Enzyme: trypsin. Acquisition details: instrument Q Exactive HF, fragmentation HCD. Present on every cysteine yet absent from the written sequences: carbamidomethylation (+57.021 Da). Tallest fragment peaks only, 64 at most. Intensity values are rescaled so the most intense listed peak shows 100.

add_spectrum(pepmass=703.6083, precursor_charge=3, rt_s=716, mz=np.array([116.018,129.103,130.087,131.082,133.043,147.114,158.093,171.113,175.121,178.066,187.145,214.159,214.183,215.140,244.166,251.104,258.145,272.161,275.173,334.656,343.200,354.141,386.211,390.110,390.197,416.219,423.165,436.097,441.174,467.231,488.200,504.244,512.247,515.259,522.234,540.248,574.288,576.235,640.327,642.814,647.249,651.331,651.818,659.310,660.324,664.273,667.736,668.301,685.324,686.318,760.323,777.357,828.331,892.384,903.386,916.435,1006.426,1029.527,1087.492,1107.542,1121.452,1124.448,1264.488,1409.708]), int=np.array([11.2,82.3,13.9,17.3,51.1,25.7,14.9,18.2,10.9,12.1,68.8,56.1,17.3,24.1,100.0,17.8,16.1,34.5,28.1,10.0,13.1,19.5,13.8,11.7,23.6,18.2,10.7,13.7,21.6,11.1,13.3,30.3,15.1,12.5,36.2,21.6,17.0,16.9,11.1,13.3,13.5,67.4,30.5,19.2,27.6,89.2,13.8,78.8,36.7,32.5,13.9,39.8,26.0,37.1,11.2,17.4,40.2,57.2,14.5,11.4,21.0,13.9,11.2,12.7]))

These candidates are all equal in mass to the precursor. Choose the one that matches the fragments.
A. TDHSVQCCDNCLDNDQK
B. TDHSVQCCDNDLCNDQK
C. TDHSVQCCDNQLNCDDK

TDHSVQCCDNDLCNDQK, candidate B. Matching b and y ions: 13 for A, 15 for B and 10 for C.

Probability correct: 99%
Ion assignments: 664.273 = y5 | 129.103 = y1-H2O | 668.301 = b6 | 133.043 = immonium C(cam) | 1006.426 = y8 | 777.357 = y6 | 892.384 = y7 | 522.234 = b5-H2O | 504.244 = y4 | 275.173 = y2 | 828.331 = b7 | 147.114 = y1 | 390.197 = y3 | 540.248 = b5 | 441.174 = b4 | 1121.452 = y9 | 354.141 = b3 | 258.145 = y2-NH3 | 512.247 = a5 | 760.323 = y6-NH3 | 130.087 = y1-NH3 | 436.097 = internal-CCD | 647.249 = y5-NH3 | 390.110 = internal-CDN | 423.165 = b4-H2O | 334.656 = b6 2+